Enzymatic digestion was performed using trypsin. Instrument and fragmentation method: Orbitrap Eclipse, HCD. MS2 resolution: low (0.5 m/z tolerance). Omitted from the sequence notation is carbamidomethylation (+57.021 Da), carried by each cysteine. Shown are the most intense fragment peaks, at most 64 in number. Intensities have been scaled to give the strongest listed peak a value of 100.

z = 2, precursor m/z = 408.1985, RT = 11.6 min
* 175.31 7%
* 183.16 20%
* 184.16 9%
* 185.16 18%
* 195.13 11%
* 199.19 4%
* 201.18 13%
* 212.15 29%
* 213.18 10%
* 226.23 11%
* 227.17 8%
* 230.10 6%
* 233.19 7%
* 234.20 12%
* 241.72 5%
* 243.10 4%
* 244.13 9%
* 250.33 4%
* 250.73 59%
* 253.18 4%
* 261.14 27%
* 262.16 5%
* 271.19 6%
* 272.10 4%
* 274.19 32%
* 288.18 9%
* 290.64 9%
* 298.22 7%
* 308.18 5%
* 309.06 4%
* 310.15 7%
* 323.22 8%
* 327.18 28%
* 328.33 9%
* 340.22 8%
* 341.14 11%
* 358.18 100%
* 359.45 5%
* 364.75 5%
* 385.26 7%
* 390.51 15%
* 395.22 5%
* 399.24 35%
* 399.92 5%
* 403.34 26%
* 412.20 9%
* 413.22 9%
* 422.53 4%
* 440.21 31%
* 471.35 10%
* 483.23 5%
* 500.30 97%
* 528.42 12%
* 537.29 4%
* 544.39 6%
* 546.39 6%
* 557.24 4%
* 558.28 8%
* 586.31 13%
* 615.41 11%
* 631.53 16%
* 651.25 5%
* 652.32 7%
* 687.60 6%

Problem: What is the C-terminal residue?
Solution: R, that is, arginine.

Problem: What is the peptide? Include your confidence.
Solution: EADPEVR
Estimated probability: 0.95

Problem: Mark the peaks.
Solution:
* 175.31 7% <y(1)>
* 183.16 20% <b(2)-H2O>
* 184.16 9% <?>
* 185.16 18% <?>
* 195.13 11% <?>
* 199.19 4% <?>
* 201.18 13% <b(2)>
* 212.15 29% <?>
* 213.18 10% <?>
* 226.23 11% <?>
* 227.17 8% <?>
* 230.10 6% <?>
* 233.19 7% <?>
* 234.20 12% <?>
* 241.72 5% <?>
* 243.10 4% <?>
* 244.13 9% <?>
* 250.33 4% <?>
* 250.73 59% <y(4)^2>
* 253.18 4% <?>
* 261.14 27% <?>
* 262.16 5% <?>
* 271.19 6% <?>
* 272.10 4% <?>
* 274.19 32% <y(2)>
* 288.18 9% <a(3)>
* 290.64 9% <?>
* 298.22 7% <b(3)-H2O>
* 308.18 5% <y(5)^2>
* 309.06 4% <?>
* 310.15 7% <?>
* 323.22 8% <?>
* 327.18 28% <?>
* 328.33 9% <?>
* 340.22 8% <?>
* 341.14 11% <?>
* 358.18 100% <?>
* 359.45 5% <?>
* 364.75 5% <?>
* 385.26 7% <?>
* 390.51 15% <?>
* 395.22 5% <b(4)-H2O>
* 399.24 35% <prec-H2O^2>
* 399.92 5% <?>
* 403.34 26% <y(3)>
* 412.20 9% <?>
* 413.22 9% <b(4)>
* 422.53 4% <?>
* 440.21 31% <?>
* 471.35 10% <?>
* 483.23 5% <?>
* 500.30 97% <y(4)>
* 528.42 12% <?>
* 537.29 4% <?>
* 544.39 6% <?>
* 546.39 6% <?>
* 557.24 4% <?>
* 558.28 8% <?>
* 586.31 13% <?>
* 615.41 11% <y(5)>
* 631.53 16% <?>
* 651.25 5% <?>
* 652.32 7% <?>
* 687.60 6% <?>